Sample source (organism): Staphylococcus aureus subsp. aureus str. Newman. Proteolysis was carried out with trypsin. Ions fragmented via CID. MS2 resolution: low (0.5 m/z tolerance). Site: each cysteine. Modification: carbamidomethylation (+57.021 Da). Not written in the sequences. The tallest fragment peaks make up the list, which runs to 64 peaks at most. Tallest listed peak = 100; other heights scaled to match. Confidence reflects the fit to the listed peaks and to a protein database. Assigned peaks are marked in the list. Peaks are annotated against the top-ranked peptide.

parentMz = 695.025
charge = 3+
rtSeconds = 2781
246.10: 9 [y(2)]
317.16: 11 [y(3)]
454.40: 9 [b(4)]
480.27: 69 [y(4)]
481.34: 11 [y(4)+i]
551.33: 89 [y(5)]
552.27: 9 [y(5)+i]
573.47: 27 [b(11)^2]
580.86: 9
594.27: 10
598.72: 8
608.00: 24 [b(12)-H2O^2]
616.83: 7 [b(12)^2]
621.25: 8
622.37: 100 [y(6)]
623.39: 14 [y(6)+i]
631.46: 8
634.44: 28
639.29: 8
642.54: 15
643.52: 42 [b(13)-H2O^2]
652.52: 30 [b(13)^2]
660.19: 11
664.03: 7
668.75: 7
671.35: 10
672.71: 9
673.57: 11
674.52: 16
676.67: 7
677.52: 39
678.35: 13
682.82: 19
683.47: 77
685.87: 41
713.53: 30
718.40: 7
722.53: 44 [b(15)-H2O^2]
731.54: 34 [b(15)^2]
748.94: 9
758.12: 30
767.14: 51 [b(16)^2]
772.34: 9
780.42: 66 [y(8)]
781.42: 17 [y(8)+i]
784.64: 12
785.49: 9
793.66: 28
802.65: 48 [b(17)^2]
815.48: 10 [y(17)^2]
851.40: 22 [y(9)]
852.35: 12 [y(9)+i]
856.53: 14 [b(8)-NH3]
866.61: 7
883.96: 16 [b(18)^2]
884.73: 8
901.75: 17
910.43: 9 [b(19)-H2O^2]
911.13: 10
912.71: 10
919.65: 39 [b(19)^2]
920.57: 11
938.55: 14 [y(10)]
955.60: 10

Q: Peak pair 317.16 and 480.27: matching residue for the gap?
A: It works out to 163.11, which fits tyrosine (Y) (residue mass 163.06).

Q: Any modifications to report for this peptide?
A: Negative.

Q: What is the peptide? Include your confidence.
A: KIVICASTGNTSASAAAYAAR
ID confidence: 0.99

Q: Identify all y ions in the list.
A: y2, y3, y4, y5, y6, y8, y9, y10 and y17.